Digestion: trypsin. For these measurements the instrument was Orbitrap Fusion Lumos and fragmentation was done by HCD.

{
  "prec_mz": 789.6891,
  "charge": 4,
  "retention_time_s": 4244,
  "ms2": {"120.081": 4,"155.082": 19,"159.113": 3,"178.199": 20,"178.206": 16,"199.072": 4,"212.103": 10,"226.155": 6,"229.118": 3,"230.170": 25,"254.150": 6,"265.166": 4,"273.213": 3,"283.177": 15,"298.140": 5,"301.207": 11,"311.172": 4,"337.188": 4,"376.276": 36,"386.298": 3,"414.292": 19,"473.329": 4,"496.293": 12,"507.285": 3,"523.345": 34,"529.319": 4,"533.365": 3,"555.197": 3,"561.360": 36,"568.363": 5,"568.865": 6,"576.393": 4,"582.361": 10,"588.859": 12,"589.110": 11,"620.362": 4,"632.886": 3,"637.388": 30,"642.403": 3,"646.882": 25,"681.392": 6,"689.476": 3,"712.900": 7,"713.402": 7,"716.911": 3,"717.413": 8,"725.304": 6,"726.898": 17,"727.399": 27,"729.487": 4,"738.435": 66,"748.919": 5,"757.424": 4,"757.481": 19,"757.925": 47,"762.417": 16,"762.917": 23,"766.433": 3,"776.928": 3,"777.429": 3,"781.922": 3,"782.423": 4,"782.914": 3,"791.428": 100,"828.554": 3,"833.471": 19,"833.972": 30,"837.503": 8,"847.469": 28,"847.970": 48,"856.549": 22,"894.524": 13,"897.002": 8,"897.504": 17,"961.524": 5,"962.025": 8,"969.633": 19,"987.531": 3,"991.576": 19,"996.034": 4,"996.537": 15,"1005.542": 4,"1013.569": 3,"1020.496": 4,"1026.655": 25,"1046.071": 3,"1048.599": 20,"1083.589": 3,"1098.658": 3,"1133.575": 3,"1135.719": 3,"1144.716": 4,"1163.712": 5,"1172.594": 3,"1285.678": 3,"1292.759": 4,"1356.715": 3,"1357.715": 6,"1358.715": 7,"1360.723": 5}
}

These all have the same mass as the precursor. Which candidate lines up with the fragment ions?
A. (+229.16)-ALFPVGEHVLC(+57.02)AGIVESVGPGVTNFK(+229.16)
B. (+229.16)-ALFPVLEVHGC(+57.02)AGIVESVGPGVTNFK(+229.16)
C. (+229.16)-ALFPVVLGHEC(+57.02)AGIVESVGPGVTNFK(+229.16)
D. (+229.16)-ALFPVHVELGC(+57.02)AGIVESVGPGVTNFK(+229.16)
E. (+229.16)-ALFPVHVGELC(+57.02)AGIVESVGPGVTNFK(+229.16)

Result: C, (+229.16)-ALFPVVLGHEC(+57.02)AGIVESVGPGVTNFK(+229.16). Matches among the b and y ions: 20 for A, 21 for B, 25 for C, 20 for D and 20 for E.

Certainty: confident, 99%
Fragment matches:
738.435	y4
847.970	b14++ iso1
376.276	y1
561.360	b3
523.345	y2
637.388	y3
847.469	b14++
727.399	b11++ iso1
1026.655	b8
230.170	whole tag
646.882	b10++
762.917	b12++ iso1
856.549	b6
1048.599	y8
969.633	b7
991.576	y7
155.082	internal GP
414.292	b2
757.481	b5
726.898	b11++
897.504	b15++ iso1
762.417	b12++
894.524	y6
496.293	y7++
301.207	b1
582.361	b9++
212.103	internal GPG
897.002	b15++
837.503	y5
962.025	b16++ iso1
254.150	internal VGP
961.524	b16++
1163.712	b9
311.172	internal VGPG
782.423	b13-H2O++ iso1
996.034	b17-H2O++
620.362	y3-NH3
120.081	F immonium
729.487	a5
1292.759	b10
273.213	a1
229.118	internal VE
781.922	b13-H2O++
533.365	a3
386.298	a2
1135.719	a9
828.554	a6